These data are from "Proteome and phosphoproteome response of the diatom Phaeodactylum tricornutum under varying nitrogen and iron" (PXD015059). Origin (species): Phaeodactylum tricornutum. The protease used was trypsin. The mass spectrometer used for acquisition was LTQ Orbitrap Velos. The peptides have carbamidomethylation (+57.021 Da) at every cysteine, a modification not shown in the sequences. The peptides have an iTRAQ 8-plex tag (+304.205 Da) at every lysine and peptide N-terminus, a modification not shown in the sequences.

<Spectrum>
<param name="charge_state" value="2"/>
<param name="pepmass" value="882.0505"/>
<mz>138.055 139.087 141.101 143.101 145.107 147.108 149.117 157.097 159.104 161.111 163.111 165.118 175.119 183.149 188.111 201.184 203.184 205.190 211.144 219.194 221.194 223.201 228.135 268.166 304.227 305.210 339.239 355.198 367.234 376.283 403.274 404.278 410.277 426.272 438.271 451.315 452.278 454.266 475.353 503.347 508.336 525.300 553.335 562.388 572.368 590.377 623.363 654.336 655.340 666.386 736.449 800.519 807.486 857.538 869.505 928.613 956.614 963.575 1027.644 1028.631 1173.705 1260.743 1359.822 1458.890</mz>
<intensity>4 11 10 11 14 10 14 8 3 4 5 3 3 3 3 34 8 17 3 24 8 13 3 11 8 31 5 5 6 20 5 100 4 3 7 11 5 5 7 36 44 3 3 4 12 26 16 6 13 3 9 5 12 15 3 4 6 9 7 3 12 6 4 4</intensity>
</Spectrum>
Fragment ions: {"451.315": "y1 +K", "508.336": "y2 +G", "623.363": "y3 +D", "736.449": "y4 +I", "807.486": "y5 +A", "963.575": "y7 +GV", "1173.705": "y9 +PL", "1260.743": "y10 +S", "1359.822": "y11 +V", "404.278": "b1 +V", "503.347": "b2 +V", "590.377": "b3 +S", "800.519": "b5 +PL", "857.538": "b6 +G", "956.614": "b7 +V", "1027.644": "b8 +A", "572.368": "b3-H2O", "376.283": "a1", "475.353": "a2", "562.388": "a3", "928.613": "a7", "157.097": "int. GV", "183.149": "int. PL-CO", "211.144": "int. PL", "228.135": "int. GVA", "268.166": "int. PLG", "355.198": "int. SPLG", "367.234": "int. PLGV", "438.271": "int. PLGVA", "305.210": "cleaved tag"}
Best candidate: VVSPLGVAIDGK
Assignment confidence: secure, 99%
Also possible: none in contention
Mods: only the fixed ones
Elemental formula: C66[13C]14H139N19[15N]2O22
Share of listed intensity explained: 62%
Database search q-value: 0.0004
Protein: ATP synthase subunit alpha, chloroplastic (atpA, A0T0F1)
Residues: 108-119
Neutral mass: 1762.086 Da
Order not fixed by the main ion series: P4-L5